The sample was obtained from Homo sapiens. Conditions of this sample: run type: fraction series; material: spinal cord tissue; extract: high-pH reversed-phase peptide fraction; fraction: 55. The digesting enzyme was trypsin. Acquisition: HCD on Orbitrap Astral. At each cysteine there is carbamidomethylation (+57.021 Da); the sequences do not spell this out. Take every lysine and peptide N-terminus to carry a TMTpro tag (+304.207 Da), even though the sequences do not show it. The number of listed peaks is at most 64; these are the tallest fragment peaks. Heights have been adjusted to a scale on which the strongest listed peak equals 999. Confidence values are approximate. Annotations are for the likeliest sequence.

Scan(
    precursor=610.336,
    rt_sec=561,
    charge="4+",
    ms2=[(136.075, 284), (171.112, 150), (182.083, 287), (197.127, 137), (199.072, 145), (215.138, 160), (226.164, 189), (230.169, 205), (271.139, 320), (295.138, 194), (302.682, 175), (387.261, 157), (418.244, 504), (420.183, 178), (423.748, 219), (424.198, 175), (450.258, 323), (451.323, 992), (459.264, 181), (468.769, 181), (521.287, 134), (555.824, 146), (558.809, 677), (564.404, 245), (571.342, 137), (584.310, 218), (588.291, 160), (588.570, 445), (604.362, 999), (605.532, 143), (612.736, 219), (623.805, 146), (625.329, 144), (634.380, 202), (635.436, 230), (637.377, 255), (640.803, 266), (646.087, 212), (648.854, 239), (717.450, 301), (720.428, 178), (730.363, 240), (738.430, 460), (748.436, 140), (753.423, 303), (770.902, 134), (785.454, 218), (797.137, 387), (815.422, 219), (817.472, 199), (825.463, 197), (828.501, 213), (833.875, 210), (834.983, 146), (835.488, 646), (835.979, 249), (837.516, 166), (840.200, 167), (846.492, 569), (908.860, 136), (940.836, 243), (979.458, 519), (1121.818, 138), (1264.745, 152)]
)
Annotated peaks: 451.32 is y1; 226.16 is y1++; 637.38 is y3; 738.43 is y4; 835.49 is y5; 418.24 is y5++; 468.77 is y6++; 604.36 is b3; 717.45 is b4; 846.49 is b5; 720.43 is y4-H2O; 817.47 is y5-H2O; 271.14 is AQA internal
Proposed peptide: VAELEAQAASEVTPTGEK
Match probability: 90%
Alternative assignments: nothing close
Modified residues: only the fixed ones
Chemical formula: C93[13C]14H178N22[15N]4O37
Calculated monoisotopic mass: 2437.3197 Da
Explained intensity: 34%
Backbone bonds with an ion: 8 of 17
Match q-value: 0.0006
Protein match: Homer protein homolog 3 (HOMER3, Q9NSC5)
Organism: Homo sapiens
Order taken from the database: V1-E3, A6-V12, G16-E17